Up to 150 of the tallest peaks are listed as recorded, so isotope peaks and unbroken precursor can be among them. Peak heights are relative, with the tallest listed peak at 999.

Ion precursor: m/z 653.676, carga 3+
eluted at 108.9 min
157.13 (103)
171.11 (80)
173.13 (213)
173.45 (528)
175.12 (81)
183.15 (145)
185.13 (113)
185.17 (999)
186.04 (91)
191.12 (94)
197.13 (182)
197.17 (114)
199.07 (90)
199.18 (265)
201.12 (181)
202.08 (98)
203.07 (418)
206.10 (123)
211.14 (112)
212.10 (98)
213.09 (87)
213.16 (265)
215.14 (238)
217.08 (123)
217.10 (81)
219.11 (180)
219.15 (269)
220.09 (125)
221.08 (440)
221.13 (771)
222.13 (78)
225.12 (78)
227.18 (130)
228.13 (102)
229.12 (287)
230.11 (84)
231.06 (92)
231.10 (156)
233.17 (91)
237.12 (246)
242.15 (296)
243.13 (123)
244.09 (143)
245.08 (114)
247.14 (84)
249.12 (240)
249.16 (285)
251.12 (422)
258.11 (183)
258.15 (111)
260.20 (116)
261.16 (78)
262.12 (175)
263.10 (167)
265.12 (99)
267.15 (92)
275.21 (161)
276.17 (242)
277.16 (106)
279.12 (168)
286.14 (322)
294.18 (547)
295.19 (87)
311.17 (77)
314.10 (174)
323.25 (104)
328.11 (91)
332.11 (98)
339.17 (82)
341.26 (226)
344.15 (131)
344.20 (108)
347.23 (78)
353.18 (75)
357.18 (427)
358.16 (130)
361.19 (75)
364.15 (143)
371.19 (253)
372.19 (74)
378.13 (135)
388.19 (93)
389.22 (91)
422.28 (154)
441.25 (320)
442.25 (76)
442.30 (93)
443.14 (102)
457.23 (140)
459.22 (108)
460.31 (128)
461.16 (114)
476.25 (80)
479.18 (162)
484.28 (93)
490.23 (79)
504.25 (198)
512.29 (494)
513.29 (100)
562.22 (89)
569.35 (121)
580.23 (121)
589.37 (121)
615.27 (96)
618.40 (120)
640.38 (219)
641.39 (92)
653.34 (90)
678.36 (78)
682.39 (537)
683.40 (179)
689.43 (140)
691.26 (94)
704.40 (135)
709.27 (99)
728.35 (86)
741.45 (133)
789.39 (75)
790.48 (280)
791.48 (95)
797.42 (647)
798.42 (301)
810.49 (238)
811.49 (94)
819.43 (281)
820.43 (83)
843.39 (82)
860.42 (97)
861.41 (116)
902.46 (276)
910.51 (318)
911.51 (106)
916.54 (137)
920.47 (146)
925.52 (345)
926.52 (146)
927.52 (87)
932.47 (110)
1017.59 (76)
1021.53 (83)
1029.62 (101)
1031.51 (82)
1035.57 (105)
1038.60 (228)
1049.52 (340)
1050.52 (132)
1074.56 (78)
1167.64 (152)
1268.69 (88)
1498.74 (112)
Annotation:
y2 294.18
y3 441.25
y3++ 221.13
y4 512.29
y6 682.39
y7 797.42
y8 910.51
b3 341.26
b4 442.30
b5 589.37
b6 704.40
b7 819.43
b8 920.47
b9 1049.52
y2-H2O 276.17
y2-NH3 277.16
y9-H2O 1021.53
b2-NH3 211.14
b3-H2O 323.25
b8-H2O 902.46
b9-H2O 1031.51
internal GIA 242.15
internal IDG 286.14
internal DDT-H2O 314.10
internal DDT 332.11
internal DGIA 357.18
internal EID 358.16
internal TFD 364.15
internal FDD 378.13
internal GIAF 389.22
internal TFDD 479.18
y2 iso1 295.19
y3 iso1 442.25
y4 iso1 513.29
y6 iso1 683.40
y7 iso1 798.42
b7 iso1 820.43
y8 iso1 911.51
b9 iso1 1050.52
Leading candidate: KVITFDDTEIDGIAFFK [99%]
PTMs: none | Chemical formula: C92H139N19O28 | Theoretical neutral mass: 1958.0037 Da | Matched intensity: 35% | Bond coverage: 12 of 16 | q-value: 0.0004 | Source protein: TIGR03545 family protein (HMPREF0397_0789, D5RC54) | Measured neutral mass: 1958.006 Da | Order not shown by the fragments: K1-I3, G12-I13, F16-K17

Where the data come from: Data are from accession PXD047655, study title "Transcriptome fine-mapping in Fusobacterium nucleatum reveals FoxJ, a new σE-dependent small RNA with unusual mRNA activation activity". Material from Fusobacterium nucleatum subsp. nucleatum ATCC 23726 was analysed. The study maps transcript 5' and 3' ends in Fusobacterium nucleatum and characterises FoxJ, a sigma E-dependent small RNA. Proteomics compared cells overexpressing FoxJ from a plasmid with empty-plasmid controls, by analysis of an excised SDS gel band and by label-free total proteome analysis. Recorded for this sample: strain: ATCC 23726; material: cells; genome: NZ_CP028109.1. Enzymatic digestion was performed using trypsin. The measurements used Orbitrap Fusion as the mass spectrometer and HCD for fragmentation.